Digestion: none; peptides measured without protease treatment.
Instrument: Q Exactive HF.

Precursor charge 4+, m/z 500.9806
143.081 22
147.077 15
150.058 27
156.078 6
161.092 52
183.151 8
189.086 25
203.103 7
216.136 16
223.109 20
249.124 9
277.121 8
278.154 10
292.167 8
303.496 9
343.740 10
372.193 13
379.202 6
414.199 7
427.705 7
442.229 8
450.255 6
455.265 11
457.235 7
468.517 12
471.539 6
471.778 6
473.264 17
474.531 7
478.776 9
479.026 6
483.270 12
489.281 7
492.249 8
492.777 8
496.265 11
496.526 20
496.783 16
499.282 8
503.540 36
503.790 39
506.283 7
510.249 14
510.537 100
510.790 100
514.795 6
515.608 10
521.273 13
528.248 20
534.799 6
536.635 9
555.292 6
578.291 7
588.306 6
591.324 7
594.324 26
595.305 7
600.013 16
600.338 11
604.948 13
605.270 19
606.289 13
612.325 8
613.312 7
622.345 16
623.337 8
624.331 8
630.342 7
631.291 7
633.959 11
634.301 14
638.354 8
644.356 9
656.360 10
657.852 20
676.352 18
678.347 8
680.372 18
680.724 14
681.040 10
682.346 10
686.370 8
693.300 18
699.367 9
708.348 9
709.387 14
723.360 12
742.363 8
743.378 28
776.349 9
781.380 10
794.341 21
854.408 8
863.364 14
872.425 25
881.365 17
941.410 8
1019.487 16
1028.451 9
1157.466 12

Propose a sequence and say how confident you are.
TSYNRGDSTFESKSYKM, probability 99%

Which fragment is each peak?
y1 = 150.058, a2 = 161.092, b2 = 189.086, y2 = 278.154, y6²⁺ = 372.193, int. KSY = 379.202, y7-H2O²⁺ = 427.705, int. FESK = 492.249, y8²⁺ = 510.249, y4 = 528.248, y15³⁺ = 604.948, b5-NH3 = 605.270, y16³⁺ = 633.959, y6 = 743.378, b7 = 794.341, y7-H2O = 854.408, b8-H2O = 863.364, y7 = 872.425, b8 = 881.365, y8 = 1019.487

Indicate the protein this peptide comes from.
Fibrinogen alpha chain (FGA, P02671), residues 587 to 603.

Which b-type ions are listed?
b2, b7 and b8.

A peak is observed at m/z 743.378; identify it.
The ion y6 gives the peak at m/z 743.378; it corresponds to the last 6 residues (SKSYKM), charge 1+.